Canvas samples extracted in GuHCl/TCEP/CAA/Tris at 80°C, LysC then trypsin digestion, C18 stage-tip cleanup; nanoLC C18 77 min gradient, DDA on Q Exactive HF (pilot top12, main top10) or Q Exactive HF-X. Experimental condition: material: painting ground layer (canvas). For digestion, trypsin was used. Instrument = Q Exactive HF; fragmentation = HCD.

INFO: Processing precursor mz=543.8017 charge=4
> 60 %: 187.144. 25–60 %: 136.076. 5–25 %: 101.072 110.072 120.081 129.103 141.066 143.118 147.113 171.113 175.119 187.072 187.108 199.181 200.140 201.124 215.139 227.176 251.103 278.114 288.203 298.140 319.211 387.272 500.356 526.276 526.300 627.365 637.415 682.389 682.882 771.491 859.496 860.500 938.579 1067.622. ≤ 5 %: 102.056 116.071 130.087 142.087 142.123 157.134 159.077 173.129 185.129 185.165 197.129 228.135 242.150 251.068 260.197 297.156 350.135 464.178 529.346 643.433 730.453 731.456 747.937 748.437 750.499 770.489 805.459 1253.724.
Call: TLADYNIQK(+58.01)ESTLHLVLR
Probability correct: 35%
Lower-ranked matches: TLADYNIQK(+58.01)ESTIHLVLR (prob. 35%); another sequence or form (prob. 30%)
Ion assignments (top candidate): 101.072 immonium Q, 102.056 immonium E, 110.072 immonium H, 136.076 immonium Y, 157.134 internal-LA-CO, 159.077 internal-AD-CO, 175.119 y1, 185.129 internal-LA, 187.072 internal-AD, 187.144 a2, 197.129 b2-H2O, 200.140 internal-NI-CO, 215.139 b2, 228.135 internal-NI, 242.150 internal-IQ, 278.114 internal-YN, 288.203 y2, 319.211 y5++, 350.135 internal-ADY, 387.272 y3, 464.178 internal-ADYN, 500.356 y4, 627.365 y10++, 637.415 y5, 682.389 y11-H2O++, 682.882 y11-NH3++, 747.937 y12++, 748.437 y12++ M+1, 750.499 y6, 938.579 y8, 1067.622 y9, 1253.724 y10